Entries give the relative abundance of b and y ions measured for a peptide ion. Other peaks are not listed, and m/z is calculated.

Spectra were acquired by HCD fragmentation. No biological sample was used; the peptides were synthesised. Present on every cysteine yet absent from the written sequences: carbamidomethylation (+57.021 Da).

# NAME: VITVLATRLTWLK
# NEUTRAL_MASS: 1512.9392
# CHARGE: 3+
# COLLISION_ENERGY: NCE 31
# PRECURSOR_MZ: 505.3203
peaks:
1101.68 16 [y_9]
988.59 9 [y_8]
917.56 5 [y_7]
707.94 13 [y_12²⁺]
660.41 1 [y_5]
651.40 100 [y_11²⁺]
600.88 13 [y_10²⁺]
551.34 22 [y_9²⁺]
547.32 2 [y_4]
494.80 5 [y_8²⁺]
446.28 5 [y_3]
314.21 6 [b_3]
260.20 9 [y_2]
213.16 17 [b_2]
147.11 15 [y_1]

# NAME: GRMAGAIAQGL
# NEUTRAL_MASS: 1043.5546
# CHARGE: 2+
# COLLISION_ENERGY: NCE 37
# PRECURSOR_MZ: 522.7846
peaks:
913.47 14 [b_10]
856.45 28 [b_9]
728.39 76 [b_8]
700.40 53 [y_8]
657.35 100 [b_7]
629.36 82 [y_7]
544.27 87 [b_6]
473.23 6 [b_5]
416.21 7 [b_4]
317.18 4 [y_3]
214.13 5 [b_2]
189.12 43 [y_2]
132.10 58 [y_1]

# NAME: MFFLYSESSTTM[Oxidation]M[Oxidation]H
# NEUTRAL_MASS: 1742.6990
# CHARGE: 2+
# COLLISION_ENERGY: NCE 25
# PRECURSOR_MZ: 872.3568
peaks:
1465.60 11 [y_12]
1318.53 24 [y_11]
1205.44 76 [y_10]
1042.38 84 [y_9]
1005.44 4 [b_8]
955.35 24 [y_8]
918.41 4 [b_7]
826.31 42 [y_7]
806.84 2 [y_13²⁺]
789.36 5 [b_6]
739.27 24 [y_6]
733.30 14 [y_12²⁺]
702.33 18 [b_5]
659.77 4 [y_11²⁺]
652.24 16 [y_5]
603.23 4 [y_10²⁺]
551.20 15 [y_4]
539.27 30 [b_4]
450.15 11 [y_3]
426.18 100 [b_3]
303.11 6 [y_2]
279.12 56 [b_2]
156.08 4 [y_1]

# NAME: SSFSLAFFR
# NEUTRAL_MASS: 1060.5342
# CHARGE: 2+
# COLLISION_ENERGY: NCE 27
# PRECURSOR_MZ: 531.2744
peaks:
974.51 2 [y_8]
887.48 41 [y_7]
740.41 100 [y_6]
653.38 55 [y_5]
593.29 2 [b_6]
540.29 96 [y_4]
487.76 1 [y_8²⁺]
469.26 38 [y_3]
444.24 17 [y_7²⁺]
409.17 10 [b_4]
370.71 1 [y_6²⁺]
327.19 3 [y_5²⁺]
322.19 12 [y_2]
322.14 9 [b_3]
175.12 6 [y_1]
175.07 27 [b_2]

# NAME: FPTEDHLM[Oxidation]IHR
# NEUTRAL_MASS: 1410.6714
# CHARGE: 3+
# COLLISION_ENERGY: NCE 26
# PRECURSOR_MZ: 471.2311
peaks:
822.44 2 [y_6]
727.30 3 [b_6]
685.38 3 [y_5]
632.81 93 [y_10²⁺]
584.28 100 [y_9²⁺]
572.30 14 [y_4]
533.76 17 [y_8²⁺]
469.24 13 [y_7²⁺]
425.26 9 [y_3]
411.72 10 [y_6²⁺]
343.19 12 [y_5²⁺]
312.18 7 [y_2]
245.13 10 [b_2]
175.12 20 [y_1]

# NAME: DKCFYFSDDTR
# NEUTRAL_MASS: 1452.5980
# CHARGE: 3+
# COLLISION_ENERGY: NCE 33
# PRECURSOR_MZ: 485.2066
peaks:
903.38 3 [y_7]
740.32 34 [y_6]
714.29 16 [b_5]
593.25 93 [y_5]
551.23 32 [b_4]
506.22 26 [y_4]
404.16 9 [b_3]
391.19 29 [y_3]
297.13 2 [y_5²⁺]
276.17 100 [y_2]
244.13 5 [b_2]
175.12 29 [y_1]

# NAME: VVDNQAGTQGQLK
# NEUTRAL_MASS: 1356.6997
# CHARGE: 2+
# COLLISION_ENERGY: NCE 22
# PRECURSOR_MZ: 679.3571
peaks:
1159.57 70 [y_11]
802.44 96 [y_8]
731.40 100 [y_7]
627.31 47 [b_6]
580.29 62 [y_11²⁺]
573.34 34 [y_5]
556.27 34 [b_5]
445.28 32 [y_4]
314.17 52 [b_3]
260.20 26 [y_2]
199.14 53 [b_2]

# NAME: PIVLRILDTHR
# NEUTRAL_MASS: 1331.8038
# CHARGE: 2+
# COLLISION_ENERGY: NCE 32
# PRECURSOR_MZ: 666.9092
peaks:
1158.70 15 [b_10]
1021.64 6 [b_9]
920.59 86 [b_8]
910.52 1 [y_7]
805.57 3 [b_7]
754.42 10 [y_6]
692.48 2 [b_6]
641.34 5 [y_5]
618.38 1 [y_10²⁺]
579.85 2 [b_10²⁺]
579.40 5 [b_5]
561.84 3 [y_9²⁺]
528.25 4 [y_4]
512.31 1 [y_8²⁺]
423.30 1 [b_4]
413.23 100 [y_3]
312.18 4 [y_2]
310.21 8 [b_3]
211.14 14 [b_2]
175.12 47 [y_1]

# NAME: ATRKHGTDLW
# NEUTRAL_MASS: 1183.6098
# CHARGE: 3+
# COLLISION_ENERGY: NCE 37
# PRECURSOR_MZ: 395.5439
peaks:
867.44 28 [b_8]
651.37 17 [b_6]
594.35 22 [b_5]
490.77 9 [b_9²⁺]
457.29 42 [b_4]
434.23 100 [b_8²⁺]
376.71 33 [b_7²⁺]
329.19 36 [b_3]
326.19 27 [b_6²⁺]
297.68 6 [b_5²⁺]
205.10 77 [y_1]
173.09 9 [b_2]

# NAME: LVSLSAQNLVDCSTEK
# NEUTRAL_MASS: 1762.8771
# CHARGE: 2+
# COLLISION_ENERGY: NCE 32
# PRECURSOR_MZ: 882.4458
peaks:
1551.73 33 [y_14]
1464.70 9 [y_13]
1351.62 77 [y_12]
1264.58 50 [y_11]
1193.55 33 [y_10]
1065.49 68 [y_9]
951.45 39 [y_8]
926.53 5 [b_9]
838.36 82 [y_7]
813.45 5 [b_8]
776.37 2 [y_14²⁺]
739.29 100 [y_6]
699.40 2 [b_7]
676.31 1 [y_12²⁺]
624.27 72 [y_5]
597.28 4 [y_10²⁺]
571.34 5 [b_6]
500.31 6 [b_5]
464.24 23 [y_4]
413.28 4 [b_4]
377.20 14 [y_3]
300.19 68 [b_3]
276.16 9 [y_2]
213.16 76 [b_2]
147.11 10 [y_1]

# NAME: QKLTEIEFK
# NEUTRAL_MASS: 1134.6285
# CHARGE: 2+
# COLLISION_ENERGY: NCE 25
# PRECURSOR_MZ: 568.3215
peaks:
1007.58 3 [y_8]
989.53 4 [b_8]
879.48 100 [y_7]
842.46 8 [b_7]
766.40 59 [y_6]
713.42 1 [b_6]
665.35 23 [y_5]
600.34 1 [b_5]
536.31 22 [y_4]
504.29 13 [y_8²⁺]
495.27 1 [b_8²⁺]
471.29 1 [b_4]
440.24 1 [y_7²⁺]
423.22 13 [y_3]
370.24 11 [b_3]
294.18 54 [y_2]
257.16 4 [b_2]
147.11 13 [y_1]